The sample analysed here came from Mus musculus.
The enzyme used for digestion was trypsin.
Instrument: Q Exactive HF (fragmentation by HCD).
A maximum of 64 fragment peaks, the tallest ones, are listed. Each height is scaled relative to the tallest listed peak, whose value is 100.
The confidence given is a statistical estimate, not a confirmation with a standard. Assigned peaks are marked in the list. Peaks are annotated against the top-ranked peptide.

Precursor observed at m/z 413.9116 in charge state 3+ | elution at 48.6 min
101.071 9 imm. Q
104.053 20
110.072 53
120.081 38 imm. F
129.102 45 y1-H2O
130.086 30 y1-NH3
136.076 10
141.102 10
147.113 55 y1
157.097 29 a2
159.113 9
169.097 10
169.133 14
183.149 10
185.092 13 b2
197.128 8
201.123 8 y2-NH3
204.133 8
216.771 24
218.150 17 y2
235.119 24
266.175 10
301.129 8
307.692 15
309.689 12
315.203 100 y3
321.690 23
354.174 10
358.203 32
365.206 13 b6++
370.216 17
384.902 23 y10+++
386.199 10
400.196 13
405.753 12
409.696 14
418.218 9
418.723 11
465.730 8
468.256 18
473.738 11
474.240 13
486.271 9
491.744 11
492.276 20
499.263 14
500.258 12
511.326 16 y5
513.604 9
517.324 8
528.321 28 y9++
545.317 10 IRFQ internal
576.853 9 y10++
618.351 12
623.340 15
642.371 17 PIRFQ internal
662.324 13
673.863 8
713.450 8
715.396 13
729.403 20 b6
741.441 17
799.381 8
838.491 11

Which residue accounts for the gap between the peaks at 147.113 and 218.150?
Subtraction gives 71.037, which matches the residue mass of alanine (A) (71.037).

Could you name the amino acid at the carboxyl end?
It is lysine (K).

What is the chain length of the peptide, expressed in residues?
Residues: 11.

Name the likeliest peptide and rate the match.
SPIRFQPVPAK - almost certain